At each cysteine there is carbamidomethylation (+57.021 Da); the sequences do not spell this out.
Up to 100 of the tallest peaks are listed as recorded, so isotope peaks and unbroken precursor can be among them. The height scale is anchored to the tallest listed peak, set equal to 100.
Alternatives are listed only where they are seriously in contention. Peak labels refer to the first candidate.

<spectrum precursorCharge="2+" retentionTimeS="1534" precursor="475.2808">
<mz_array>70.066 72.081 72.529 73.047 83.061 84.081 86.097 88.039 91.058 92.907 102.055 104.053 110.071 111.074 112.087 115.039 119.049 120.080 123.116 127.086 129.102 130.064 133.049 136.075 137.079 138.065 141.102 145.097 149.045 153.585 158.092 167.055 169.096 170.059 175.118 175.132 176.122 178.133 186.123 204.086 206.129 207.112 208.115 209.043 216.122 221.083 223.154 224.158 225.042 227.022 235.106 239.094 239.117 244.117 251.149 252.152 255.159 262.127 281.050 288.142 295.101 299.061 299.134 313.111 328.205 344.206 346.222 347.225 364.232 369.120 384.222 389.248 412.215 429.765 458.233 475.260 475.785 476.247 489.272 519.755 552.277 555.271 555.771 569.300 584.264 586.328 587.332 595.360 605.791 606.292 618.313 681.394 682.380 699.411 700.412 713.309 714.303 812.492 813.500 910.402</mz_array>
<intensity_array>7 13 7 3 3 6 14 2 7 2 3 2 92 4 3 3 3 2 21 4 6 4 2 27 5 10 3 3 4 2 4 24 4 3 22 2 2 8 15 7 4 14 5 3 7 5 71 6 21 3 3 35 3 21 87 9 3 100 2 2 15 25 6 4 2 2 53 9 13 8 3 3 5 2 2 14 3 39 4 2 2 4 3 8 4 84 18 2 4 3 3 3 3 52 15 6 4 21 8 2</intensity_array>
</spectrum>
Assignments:
mz,ion
175.118,y1
489.272,y5
586.328,y6
699.411,y7
812.492,y8
251.149,b2
364.232,b3
158.092,y1-NH3
569.300,y6-NH3
681.394,y7-H2O
682.380,y7-NH3
346.222,b3-H2O
223.154,a2
299.134,int. PSGG
412.215,int. PSGGI
70.066,immonium P
86.097,immonium L/I
110.071,immonium H
112.087,immonium R-NH3
111.074,immonium H 13C
176.122,y1 13C
224.158,a2 13C
252.152,b2 13C
347.225,b3-H2O 13C
587.332,y6 13C
700.412,y7 13C
813.500,y8 13C
Best candidate: HLIPSGGIR
Confidence: high
Also possible: nothing close
Elemental formula: C42H72N14O11
Theoretical neutral mass: 948.5505 Da
Precursor mass error: -3.6 ppm
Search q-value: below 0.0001
Source protein: Protein HflK (hflK, A0A0K2GI56)
Protein positions: 28-36
Protein's organism: Nitrospira moscoviensis
Neutral mass: 948.547 Da
Order not shown by the fragments: S5-I8

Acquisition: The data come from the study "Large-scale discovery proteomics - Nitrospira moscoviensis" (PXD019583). The sample comes from Nitrospira moscoviensis. The sample: run type: fraction series; strain: M-1; genome: NZ_CP011801.1; material: cells; medium: NOB mineral salts medium with nitrite; setting: membrane bioreactor, steady state; extract: soluble protein fraction, high pH reversed-phase fractionated; fraction: high pH fraction 8. Enzyme: trypsin. MS used: Q Exactive.